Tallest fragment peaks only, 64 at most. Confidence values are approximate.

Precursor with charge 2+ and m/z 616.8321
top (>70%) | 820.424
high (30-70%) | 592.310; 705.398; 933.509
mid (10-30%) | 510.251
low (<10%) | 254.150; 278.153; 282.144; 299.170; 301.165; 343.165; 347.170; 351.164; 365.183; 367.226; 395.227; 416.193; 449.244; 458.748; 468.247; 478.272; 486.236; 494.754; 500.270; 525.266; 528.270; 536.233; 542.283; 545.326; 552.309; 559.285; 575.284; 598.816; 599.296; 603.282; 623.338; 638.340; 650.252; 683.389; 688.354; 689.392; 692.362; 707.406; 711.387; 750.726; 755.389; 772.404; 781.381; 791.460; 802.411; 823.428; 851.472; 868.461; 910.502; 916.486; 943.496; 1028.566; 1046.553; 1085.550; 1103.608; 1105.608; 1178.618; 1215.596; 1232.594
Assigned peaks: 278.153 = y2, 282.144 = b3-H2O, 347.170 = y3-H2O, 365.183 = y3, 395.227 = b4-H2O, 458.748 = y8-NH3++, 478.272 = y4, 500.270 = a5, 510.251 = b5-H2O, 528.270 = b5, 552.309 = y10++, 575.284 = y5-NH3, 592.310 = y5, 623.338 = b6-H2O, 705.398 = y6, 755.389 = b7, 802.411 = y7-H2O, 820.424 = y7, 868.461 = b8, 916.486 = y8-NH3, 933.509 = y8, 1028.566 = y9-H2O, 1103.608 = y10
Assignment: EGLLDLNLSMK
Assignment confidence: confident, 99%
Formula: C53H93N13O18S; Calculated mass: 1231.6482 Da; Error: +1.2 ppm; Intensity explained: 72%; Bond coverage: 8 of 10; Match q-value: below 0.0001; Source protein: Mannose-1-phosphate guanylyltransferase (GDP) (Fjoh_0355, A5FN33); Protein positions: 221-231; Organism: Flavobacterium johnsoniae; Observed mass: 1231.650 Da; Stretches of unproven order: G2-L3, M10-K11

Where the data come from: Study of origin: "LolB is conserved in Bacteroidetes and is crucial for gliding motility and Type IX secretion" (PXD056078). Sample from Flavobacterium johnsoniae. Proteolysis was carried out with trypsin. Acquisition was done on timsTOF Pro.